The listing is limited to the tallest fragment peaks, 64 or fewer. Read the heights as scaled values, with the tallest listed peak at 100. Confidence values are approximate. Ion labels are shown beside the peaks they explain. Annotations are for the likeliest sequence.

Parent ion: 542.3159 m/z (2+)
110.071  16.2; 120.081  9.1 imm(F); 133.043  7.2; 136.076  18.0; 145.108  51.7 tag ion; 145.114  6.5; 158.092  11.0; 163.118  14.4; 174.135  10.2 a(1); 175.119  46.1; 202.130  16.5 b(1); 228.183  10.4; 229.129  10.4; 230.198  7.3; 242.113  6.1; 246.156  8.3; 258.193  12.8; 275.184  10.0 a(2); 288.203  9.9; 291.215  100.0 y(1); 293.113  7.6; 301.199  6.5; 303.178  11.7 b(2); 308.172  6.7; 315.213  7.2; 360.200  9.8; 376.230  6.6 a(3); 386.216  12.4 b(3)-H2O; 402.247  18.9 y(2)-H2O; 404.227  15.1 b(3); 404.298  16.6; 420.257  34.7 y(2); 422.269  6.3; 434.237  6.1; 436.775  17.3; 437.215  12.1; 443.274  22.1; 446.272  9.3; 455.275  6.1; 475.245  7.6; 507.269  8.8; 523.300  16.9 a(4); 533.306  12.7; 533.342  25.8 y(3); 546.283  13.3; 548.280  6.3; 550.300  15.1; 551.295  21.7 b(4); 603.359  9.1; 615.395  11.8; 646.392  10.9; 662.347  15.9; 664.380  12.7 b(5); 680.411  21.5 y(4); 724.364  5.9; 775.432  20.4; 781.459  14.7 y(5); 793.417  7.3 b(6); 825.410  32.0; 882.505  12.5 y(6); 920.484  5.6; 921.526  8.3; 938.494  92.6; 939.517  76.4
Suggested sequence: [iTRAQ4plex]-GTTFLEK[iTRAQ4plex] - 0.99
Monoisotopic mass: 1082.6215 Da; Bonds covered: 6 of 6; Species: Mus musculus; Observed mass: 1082.617 Da; Order not fixed by the main ion series: none

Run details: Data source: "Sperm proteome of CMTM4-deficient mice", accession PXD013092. Derived from Mus musculus. Sample conditions: material: sperm; itraq mix: Cmtm4 knockout and wild type. The digesting enzyme was trypsin. Instrument for these spectra: Q Exactive.